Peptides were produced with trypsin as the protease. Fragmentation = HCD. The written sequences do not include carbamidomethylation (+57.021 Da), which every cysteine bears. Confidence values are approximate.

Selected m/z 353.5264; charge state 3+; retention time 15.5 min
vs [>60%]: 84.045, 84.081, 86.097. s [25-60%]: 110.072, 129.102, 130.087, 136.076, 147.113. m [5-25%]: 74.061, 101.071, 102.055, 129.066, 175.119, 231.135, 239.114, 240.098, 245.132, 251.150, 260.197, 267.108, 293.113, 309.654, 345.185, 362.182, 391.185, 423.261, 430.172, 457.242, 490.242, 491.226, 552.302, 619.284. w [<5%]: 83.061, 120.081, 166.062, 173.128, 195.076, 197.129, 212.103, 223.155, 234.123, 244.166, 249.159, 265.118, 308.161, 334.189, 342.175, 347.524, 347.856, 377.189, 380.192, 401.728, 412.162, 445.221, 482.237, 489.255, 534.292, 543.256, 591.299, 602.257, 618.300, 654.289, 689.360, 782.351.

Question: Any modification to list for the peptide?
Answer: No reportable modification.

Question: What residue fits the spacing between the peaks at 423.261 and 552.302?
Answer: The gap is 129.041, which matches glutamate (E), residue mass 129.043.

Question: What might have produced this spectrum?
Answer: QQLHEYIK, probability 0.99

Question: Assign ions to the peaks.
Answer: 147.113: y1+ +K | 74.061: y1++ | 260.197: y2+ +I | 423.261: y3+ +Y | 552.302: y4+ +E | 689.360: y5+ +H | 345.185: y5++ | 401.728: y6++ +L | 129.102: y1-H2O+ | 130.087: y1-NH3+ | 534.292: y4-H2O+ | 457.242: y7-NH3++ | 239.114: b2-H2O+ | 240.098: b2-NH3+ | 489.255: b4-H2O+ | 490.242: b4-NH3+ | 245.132: b4-H2O++ | 618.300: b5-H2O+ | 619.284: b5-NH3+ | 309.654: b5-H2O++ | 782.351: b6-NH3+ | 391.185: b6-H2O++ | 101.071: a1+ | 347.524: parent-H2O+++ | 223.155: internal LH-CO | 251.150: internal LH | 265.118: internal EY-CO | 267.108: internal HE | 293.113: internal EY | 362.182: internal LHE-H2O | 380.192: internal LHE | 412.162: internal HEY-H2O | 430.172: internal HEY | 543.256: internal LHEY | 84.045: imm E-H2O | 84.081: imm K-NH3 | 86.097: imm L/I | 102.055: imm E | 110.072: imm H | 136.076: imm Y | 347.856: parent-H2O+++ M+1

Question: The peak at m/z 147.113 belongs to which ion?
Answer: That peak, m/z 147.113, is y1+: the last residue (K), charge 1+.

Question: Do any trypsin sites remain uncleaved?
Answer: Missed cleavages: none.